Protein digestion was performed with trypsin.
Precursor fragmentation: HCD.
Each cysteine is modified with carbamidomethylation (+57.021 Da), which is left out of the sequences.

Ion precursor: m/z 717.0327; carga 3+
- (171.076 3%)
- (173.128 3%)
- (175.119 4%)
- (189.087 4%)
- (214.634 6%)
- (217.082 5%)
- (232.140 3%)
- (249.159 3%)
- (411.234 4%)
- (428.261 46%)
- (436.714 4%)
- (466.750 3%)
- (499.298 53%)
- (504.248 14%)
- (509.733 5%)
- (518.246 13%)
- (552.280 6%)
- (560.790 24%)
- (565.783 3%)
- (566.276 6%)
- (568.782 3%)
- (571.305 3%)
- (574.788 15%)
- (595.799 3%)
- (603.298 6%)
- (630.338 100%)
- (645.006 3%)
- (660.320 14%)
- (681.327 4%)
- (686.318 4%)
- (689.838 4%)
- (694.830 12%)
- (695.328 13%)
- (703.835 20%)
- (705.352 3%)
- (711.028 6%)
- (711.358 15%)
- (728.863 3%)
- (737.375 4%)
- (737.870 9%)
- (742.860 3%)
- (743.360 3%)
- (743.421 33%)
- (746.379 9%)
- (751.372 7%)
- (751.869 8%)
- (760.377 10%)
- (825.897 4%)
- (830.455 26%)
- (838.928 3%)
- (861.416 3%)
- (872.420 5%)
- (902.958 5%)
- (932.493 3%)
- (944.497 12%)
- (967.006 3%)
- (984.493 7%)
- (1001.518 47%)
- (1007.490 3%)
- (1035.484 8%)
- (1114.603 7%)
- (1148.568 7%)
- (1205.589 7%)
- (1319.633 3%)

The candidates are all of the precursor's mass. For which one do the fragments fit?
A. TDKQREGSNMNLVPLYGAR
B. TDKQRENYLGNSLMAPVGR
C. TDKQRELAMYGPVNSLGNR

Best fit: B
For the b and y ions, the match counts are 5 for A, 29 for B and 5 for C.

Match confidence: very strong
Annotation: {"y(1)": 175.119, "y(2)": 232.140, "y(4)": 428.261, "y(4)^2": 214.634, "y(5)": 499.298, "y(6)": 630.338, "y(7)": 743.421, "y(8)": 830.455, "y(9)": 944.497, "y(10)": 1001.518, "y(11)": 1114.603, "y(15)^2": 838.928, "y(16)^2": 902.958, "y(17)^2": 967.006, "y(17)^3": 645.006, "b(2)": 217.082, "b(7)": 872.420, "b(7)^2": 436.714, "b(8)": 1035.484, "b(8)^2": 518.246, "b(9)": 1148.568, "b(9)^2": 574.788, "b(10)": 1205.589, "b(10)^2": 603.298, "b(11)": 1319.633, "b(11)^2": 660.320, "b(12)^2": 703.835, "b(13)^2": 760.377, "b(14)^2": 825.897, "b(15)^2": 861.416, "y(4)-17": 411.234, "y(10)-17": 984.493, "b(8)-17^2": 509.733, "b(9)-18^2": 565.783, "b(9)-17^2": 566.276, "b(12)-18^2": 694.830, "b(12)-17^2": 695.328, "b(13)-18^2": 751.372, "b(13)-17^2": 751.869, "a(2)": 189.087, "a(8)": 1007.490, "p-18^3": 711.028, "p-17^3": 711.358}